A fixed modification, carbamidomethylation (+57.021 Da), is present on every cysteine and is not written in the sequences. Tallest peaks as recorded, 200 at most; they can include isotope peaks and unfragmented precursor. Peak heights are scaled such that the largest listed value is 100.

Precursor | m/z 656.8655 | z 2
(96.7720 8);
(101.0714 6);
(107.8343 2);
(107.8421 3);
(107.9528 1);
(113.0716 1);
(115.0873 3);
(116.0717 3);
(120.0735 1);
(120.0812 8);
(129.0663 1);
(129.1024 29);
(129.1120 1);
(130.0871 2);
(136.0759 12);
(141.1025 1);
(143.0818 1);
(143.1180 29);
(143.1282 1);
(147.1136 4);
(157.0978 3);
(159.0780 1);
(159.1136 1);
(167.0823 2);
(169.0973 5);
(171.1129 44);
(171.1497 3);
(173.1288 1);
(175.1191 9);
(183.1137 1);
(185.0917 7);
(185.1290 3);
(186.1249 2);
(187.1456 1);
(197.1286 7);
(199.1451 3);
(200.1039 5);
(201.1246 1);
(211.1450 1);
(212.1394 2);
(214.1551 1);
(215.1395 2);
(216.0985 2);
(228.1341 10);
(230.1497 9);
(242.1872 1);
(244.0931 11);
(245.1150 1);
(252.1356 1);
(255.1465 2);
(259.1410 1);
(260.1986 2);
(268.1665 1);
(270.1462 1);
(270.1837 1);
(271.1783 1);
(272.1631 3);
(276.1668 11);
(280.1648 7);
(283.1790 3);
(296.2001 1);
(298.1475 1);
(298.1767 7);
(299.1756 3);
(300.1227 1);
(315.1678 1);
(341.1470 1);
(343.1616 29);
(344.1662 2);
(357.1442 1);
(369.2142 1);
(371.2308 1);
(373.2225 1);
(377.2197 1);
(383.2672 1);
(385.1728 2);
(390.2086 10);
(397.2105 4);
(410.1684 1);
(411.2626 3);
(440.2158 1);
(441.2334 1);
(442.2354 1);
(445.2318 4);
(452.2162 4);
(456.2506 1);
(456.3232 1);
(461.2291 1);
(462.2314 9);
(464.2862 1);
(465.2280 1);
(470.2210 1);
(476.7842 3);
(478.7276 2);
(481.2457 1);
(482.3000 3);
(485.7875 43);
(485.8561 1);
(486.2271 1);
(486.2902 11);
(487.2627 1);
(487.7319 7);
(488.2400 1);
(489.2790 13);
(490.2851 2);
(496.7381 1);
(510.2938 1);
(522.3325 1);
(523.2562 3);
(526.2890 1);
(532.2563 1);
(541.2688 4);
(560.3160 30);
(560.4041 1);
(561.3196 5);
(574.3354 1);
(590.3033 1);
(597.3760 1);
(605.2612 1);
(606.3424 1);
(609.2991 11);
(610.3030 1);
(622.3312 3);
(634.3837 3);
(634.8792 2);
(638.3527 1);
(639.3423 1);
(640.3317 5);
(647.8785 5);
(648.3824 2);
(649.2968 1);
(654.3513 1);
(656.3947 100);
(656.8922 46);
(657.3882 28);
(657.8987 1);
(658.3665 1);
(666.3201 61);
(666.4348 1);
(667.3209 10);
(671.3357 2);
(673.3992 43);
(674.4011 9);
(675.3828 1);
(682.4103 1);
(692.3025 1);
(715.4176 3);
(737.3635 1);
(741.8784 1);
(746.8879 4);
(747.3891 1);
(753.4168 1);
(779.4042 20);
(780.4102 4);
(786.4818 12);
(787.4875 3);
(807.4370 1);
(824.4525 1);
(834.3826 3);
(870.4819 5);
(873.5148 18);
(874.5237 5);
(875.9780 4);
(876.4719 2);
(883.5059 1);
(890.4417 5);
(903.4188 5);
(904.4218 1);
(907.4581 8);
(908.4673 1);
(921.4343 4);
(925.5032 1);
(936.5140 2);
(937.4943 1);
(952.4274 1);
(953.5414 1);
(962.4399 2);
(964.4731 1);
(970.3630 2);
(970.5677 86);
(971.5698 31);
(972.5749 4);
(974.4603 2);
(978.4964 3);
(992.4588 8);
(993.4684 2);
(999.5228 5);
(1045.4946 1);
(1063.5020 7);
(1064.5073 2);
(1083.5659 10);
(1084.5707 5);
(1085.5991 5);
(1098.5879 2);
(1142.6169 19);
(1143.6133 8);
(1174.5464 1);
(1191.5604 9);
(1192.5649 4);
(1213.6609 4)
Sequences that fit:
  VAGDPSILAVNTR, 0.95
PTMs: none
Calculated monoisotopic mass: 1311.7147 Da
Share of listed intensity explained: 47%
Backbone bonds with an ion: 12 of 12
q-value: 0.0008
Observed mass: 1311.716 Da
Fragment ions: 101.0714 is AG-CO internal, 129.0663 is AG internal, 129.1120 is immonium R, 143.1180 is a2, 157.0978 is PS-CO internal, 167.0823 is PS-H2O internal, 171.1129 is b2, 173.1288 is SI-CO internal, 175.1191 is y1, 183.1137 is SI-H2O internal, 185.0917 is PS internal, 185.1290 is LA internal, 201.1246 is SI internal, 216.0985 is NT internal, 228.1341 is b3, 244.0931 is AGD internal, 259.1410 is y2-NH3, 276.1668 is y2, 280.1648 is PSI-H2O internal, 298.1767 is PSI internal, 315.1678 is a4, 341.1470 is AGDP internal, 343.1616 is b4, 344.1662 is b4 13C, 390.2086 is y3, 411.2626 is PSIL internal, 440.2158 is b5, 476.7842 is y9-H2O++, 482.3000 is PSILA internal, 485.7875 is y9++, 486.2902 is y9++ 13C, 489.2790 is y4, 490.2851 is y4 13C, 560.3160 is y5, 561.3196 is y5 13C, 640.3317 is b7, 673.3992 is y6, 674.4011 is y6 13C, 753.4168 is b8, 786.4818 is y7, 787.4875 is y7 13C, 824.4525 is b9, 873.5148 is y8, 874.5237 is y8 13C, 953.5414 is y9-NH3, 970.5677 is y9, 971.5698 is y9 13C, 972.5749 is y9 13C2, 1085.5991 is y10, 1142.6169 is y11, 1143.6133 is y11 13C, 1213.6609 is y12

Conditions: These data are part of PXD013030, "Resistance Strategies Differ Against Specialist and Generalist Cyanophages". Recorded for this sample: organism: Synechococcus; treatment: cyanophage infection. The peptides come from proteins digested with trypsin. Instrument: Q Exactive; fragmentation: HCD.